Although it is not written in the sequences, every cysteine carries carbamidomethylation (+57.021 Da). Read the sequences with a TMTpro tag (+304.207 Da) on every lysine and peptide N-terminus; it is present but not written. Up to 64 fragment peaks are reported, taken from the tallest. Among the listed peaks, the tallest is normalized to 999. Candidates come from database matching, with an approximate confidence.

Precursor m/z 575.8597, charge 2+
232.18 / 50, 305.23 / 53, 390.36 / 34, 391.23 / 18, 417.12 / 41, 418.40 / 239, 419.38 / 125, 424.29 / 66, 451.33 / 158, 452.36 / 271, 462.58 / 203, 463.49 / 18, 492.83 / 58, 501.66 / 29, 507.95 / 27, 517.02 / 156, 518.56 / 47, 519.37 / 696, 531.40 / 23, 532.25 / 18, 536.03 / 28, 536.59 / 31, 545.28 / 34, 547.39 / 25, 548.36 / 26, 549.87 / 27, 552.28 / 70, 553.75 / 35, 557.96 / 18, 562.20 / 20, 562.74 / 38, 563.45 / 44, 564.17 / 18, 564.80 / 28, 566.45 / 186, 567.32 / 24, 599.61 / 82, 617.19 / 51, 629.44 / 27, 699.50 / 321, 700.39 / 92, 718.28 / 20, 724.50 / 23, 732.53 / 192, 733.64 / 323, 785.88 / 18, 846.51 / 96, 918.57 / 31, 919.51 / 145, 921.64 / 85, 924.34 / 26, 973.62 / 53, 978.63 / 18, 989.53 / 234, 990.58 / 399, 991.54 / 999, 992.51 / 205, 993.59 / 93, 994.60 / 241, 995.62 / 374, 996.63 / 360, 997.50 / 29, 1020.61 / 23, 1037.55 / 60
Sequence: LLTTGVSR - 0.40; or ITITVSGR - 0.20
Peak identities (best match):
y5 519.37
b2 531.40
a1 390.36
y4 or b1 418.40
y7 or b4 733.64

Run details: The sample material stems from Mus musculus. Digestion protease: trypsin. Instrument = Orbitrap Eclipse; fragmentation = CID. Low-resolution MS/MS; allow 0.5 m/z on fragment masses.